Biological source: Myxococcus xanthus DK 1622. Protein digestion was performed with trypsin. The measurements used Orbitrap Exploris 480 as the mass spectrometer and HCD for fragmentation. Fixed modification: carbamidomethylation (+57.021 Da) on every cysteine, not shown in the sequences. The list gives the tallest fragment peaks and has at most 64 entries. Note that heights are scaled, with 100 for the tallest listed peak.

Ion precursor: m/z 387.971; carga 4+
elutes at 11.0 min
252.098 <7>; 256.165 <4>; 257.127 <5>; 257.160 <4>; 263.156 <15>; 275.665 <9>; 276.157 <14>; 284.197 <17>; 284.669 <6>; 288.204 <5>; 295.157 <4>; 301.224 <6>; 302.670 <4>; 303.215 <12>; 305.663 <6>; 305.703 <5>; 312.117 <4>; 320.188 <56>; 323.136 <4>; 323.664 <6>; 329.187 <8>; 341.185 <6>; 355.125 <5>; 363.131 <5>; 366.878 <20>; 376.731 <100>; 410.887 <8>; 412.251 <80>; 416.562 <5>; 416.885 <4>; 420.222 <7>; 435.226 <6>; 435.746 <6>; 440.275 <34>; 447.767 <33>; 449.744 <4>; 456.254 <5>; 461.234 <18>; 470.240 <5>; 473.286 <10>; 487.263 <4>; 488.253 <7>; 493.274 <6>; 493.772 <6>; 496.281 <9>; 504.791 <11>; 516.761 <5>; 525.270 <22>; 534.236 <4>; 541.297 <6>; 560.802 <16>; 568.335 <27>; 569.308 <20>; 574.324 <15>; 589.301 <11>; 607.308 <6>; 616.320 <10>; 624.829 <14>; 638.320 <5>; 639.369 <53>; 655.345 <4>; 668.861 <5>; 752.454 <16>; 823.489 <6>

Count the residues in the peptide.
Number of residues: 14.

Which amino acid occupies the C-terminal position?
Arginine (R).

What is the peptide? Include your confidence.
LVAQENAALAQHKR (99%)

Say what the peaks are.
* 256.165 = internal-AAL
* 257.127 = internal-NAA
* 276.157 = y4-17^2
* 284.197 = b3
* 284.669 = y4^2
* 303.215 = y2
* 320.188 = y5^2
* 376.731 = y6^2
* 412.251 = b4
* 440.275 = y3
* 447.767 = y8^2
* 496.281 = y9-17^2
* 504.791 = y9^2
* 541.297 = b5
* 560.802 = y10-17^2
* 568.335 = y4
* 569.308 = y10^2
* 624.829 = y11-17^2
* 638.320 = b6-17
* 639.369 = y5
* 655.345 = b6
* 668.861 = y12^2
* 752.454 = y6
* 823.489 = y7

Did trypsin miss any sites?
The count is 1, after K13.

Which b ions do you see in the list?
b3, b4, b5 and b6.

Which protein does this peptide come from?
ABC transporter, ATP-binding protein (MXAN_2407, Q1D9P6), residues 251 to 264.

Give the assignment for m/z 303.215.
m/z: 303.215 | Ion: y2 | Description: the last 2 residues (KR), charge 1+